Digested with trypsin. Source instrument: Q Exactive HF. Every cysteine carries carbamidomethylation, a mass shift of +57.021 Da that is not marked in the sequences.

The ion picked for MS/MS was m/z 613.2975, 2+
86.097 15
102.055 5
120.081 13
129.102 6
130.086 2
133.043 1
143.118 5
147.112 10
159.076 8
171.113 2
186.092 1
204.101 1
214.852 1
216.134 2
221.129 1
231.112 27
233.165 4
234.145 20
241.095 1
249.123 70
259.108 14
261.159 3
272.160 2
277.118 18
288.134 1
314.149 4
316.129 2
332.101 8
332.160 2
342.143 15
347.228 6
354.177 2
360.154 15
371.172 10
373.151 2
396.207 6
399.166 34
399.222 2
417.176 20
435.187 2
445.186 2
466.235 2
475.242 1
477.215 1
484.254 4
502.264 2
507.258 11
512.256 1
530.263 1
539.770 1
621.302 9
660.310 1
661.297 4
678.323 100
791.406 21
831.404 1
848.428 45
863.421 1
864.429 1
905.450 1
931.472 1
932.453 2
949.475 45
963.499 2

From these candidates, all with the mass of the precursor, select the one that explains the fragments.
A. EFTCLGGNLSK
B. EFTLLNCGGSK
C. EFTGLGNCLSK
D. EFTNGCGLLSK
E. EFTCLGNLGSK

C
Ion matches (b and y): 7 for A, 6 for B, 13 for C, 7 for D and 6 for E.

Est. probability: 0.99
Annotation: 678.32 (y6) | 249.12 (a2) | 949.48 (y9) | 848.43 (y8) | 791.41 (y7) | 417.18 (b4-H2O) | 234.15 (y2) | 277.12 (b2) | 86.10 (Imm-L/I) | 360.15 (b3-H2O) | 259.11 (b2-H2O) | 120.08 (Imm-F) | 507.26 (y4) | 147.11 (y1) | 621.30 (y5) | 159.08 (TG internal) | 332.10 (GNC internal) | 129.10 (y1-H2O) | 396.21 (y7(2+)) | 347.23 (y3) | 102.06 (a1) | 143.12 (GL-CO internal) | 661.30 (y6-NH3) | 130.09 (y1-NH3) | 171.11 (GL internal) | 435.19 (b4) | 932.45 (y9-NH3) | 445.19 (LGNC internal) | 272.16 (TGL internal) | 466.24 (y9-H2O(2+)) | 216.13 (y2-H2O) | 530.26 (b5-H2O) | 931.47 (y9-H2O) | 539.77 (y10-H2O(2+)) | 660.31 (y6-H2O) | 831.40 (y8-NH3) | 475.24 (y9(2+)) | 133.04 (Imm-C(cam))